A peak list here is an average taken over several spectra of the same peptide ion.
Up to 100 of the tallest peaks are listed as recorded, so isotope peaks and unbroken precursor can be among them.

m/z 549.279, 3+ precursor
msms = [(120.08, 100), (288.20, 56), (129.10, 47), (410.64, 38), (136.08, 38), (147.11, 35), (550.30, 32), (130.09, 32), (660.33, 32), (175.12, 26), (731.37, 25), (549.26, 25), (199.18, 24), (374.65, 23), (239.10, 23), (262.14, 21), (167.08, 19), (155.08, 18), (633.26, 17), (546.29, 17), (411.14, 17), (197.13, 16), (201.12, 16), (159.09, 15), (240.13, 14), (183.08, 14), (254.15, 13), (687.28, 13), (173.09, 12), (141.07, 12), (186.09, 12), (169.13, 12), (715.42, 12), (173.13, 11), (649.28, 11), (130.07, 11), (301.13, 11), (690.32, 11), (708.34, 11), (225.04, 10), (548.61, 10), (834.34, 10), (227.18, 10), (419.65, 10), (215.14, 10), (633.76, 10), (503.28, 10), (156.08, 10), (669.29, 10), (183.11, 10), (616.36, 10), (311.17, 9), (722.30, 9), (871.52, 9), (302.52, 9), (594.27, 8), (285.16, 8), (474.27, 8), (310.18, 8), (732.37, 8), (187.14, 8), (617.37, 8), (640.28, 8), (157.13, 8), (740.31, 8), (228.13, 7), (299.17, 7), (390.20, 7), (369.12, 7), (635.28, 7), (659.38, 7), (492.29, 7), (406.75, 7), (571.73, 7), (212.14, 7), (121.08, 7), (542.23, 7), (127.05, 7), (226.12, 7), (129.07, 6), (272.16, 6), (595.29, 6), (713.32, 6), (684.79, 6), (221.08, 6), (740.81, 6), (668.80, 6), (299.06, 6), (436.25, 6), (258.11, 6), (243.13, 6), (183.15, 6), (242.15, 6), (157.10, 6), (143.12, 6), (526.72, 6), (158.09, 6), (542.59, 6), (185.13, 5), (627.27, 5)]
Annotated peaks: 147.11 [y1+ +K], 262.14 [y2+ +D], 390.20 [y3+ +Q], 503.28 [y4+ +I], 616.36 [y5+ +I], 715.42 [y6+ +V], 406.75 [y7++ +P], 301.13 [b2+ +HY], 687.28 [b6+], 834.34 [b7+ +F], 129.10 [y1-H2O+], 130.09 [y1-NH3+], 243.13 [y4-H2O++], 120.08 [Imm-F], 136.08 [Imm-Y], 121.08 [Imm-F isotope], 617.37 [y5+ isotope]
Plausible peptides: {"HYGVDDFPVIIQDK": "99%"}
Modified residues: none
Share of listed intensity explained: 28%
Protein match: Cell division protein FtsP (ftsP, P26648)
Order not shown by the fragments: H1-Y2, G3-D6

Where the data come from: Sample origin: Escherichia coli. Fragmentation by HCD.